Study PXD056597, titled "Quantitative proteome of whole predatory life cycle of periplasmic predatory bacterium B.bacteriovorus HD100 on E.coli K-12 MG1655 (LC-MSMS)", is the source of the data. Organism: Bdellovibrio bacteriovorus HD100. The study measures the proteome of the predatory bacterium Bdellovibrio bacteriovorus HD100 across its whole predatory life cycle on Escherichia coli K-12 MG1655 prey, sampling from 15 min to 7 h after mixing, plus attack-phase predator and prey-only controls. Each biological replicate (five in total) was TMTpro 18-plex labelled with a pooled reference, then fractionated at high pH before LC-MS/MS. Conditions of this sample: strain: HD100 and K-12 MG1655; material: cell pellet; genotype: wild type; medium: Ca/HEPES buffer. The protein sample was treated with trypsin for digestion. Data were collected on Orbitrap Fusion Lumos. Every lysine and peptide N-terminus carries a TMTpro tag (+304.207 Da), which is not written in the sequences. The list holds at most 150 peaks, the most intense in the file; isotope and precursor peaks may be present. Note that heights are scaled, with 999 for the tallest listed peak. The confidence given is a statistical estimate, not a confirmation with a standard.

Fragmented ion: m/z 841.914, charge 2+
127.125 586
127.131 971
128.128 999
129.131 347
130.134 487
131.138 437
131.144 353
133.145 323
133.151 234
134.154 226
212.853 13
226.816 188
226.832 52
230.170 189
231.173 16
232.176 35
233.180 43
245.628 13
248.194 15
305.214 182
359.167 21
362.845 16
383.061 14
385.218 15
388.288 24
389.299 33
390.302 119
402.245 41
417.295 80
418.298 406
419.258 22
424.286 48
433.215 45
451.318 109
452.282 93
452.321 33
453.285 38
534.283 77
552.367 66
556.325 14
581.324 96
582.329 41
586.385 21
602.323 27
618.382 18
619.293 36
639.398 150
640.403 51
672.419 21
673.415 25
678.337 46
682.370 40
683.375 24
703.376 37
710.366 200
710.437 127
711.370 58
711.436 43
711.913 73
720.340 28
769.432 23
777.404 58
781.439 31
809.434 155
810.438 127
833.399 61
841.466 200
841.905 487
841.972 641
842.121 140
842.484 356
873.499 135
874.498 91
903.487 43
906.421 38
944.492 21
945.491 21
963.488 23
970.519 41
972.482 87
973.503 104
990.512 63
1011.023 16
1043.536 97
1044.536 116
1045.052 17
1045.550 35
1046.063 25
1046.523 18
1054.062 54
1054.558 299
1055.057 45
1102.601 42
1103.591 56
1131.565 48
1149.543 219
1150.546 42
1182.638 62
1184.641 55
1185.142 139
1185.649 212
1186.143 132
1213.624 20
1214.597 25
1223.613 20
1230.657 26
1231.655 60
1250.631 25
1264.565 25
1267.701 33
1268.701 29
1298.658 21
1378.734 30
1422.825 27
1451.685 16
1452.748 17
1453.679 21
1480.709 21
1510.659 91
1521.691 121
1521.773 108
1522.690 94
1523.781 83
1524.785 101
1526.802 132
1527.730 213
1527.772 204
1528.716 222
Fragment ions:
tag reporter 128.13
tag reporter 127.13
tag reporter 127.13
tag reporter 130.13
tag reporter 131.14
tag reporter 131.14
tag reporter 129.13
tag reporter 133.15
tag reporter 133.15
tag reporter 134.15
y11 1149.54
tag ion 305.21
b2 534.28
p-NH3++ 833.40
b5 777.40
b4 678.34
y5 433.22
y11 isotope 1150.55
y8 906.42
y6 619.29
y7 720.34
y12 1264.57
b6 963.49
b1 419.26
y4-NH3 359.17
b7-H2O 1046.52
b11 1451.69
Ranking:
1) NDGSVWTWGSGGR (prob. 90%)
Modifications: only the fixed ones
Formula: C67[13C]7H108N20[15N]2O23
Calculated monoisotopic mass: 1681.8133 Da
Intensity explained: 40%
Cleavages seen: 8 of 12
From protein: Putative UVB-resistance protein (Bd2486, Q6MKB8)
Protein's organism: Bdellovibrio bacteriovorus
Likely also present: FEEVYASTK (2+, m/z 841.47): y1 451.32, y2 552.37, b2 581.32, y3 639.40, b3 710.37, y4 710.44, b4 809.43, y5 873.50, b6 1043.54, y8 1230.66